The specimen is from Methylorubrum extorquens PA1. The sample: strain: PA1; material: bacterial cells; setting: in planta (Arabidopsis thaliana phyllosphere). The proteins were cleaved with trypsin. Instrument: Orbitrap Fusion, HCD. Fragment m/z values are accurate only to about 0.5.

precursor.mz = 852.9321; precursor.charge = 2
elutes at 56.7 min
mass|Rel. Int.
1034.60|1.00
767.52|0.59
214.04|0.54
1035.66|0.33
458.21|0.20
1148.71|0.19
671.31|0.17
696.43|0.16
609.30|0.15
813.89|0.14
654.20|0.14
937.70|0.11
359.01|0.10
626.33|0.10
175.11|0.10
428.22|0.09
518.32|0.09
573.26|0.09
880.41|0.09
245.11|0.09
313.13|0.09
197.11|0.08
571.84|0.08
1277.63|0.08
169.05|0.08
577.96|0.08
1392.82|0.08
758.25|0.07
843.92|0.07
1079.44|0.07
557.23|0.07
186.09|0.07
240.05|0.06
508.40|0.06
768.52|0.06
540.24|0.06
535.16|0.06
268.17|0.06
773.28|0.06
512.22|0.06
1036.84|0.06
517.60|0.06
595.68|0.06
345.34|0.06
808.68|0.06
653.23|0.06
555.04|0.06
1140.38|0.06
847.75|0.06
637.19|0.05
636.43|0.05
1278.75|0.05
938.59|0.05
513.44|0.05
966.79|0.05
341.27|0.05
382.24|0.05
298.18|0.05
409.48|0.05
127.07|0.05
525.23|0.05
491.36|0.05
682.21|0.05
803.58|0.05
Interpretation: VNVDENPGIASTYGIR, probability 99%
Elemental formula: C73H117N21O26
Calculated monoisotopic mass: 1703.8479 Da
Backbone bonds with an ion: 14 of 15
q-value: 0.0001
Organism: Methylorubrum extorquens
Precursor neutral mass: 1703.850 Da
Order not fixed by the main ion series: G14-I15
Fragment matches:
175.11,y1
186.09,a2
197.11,b2-NH3
214.04,b2
313.13,b3
345.34,y3
428.22,b4
491.36,y4-NH3
508.40,y4
540.24,b5-NH3
557.23,b5
609.30,y5
653.23,b6-H2O
654.20,b6-NH3
671.31,b6
696.43,y6
767.52,y7
803.58,y15++
843.92,prec-H2O++
880.41,y8
937.70,y9
1034.60,y10
1035.66,y10 M+1
1079.44,b11-NH3
1148.71,y11
1277.63,y12
1278.75,y12 M+1
1392.82,y13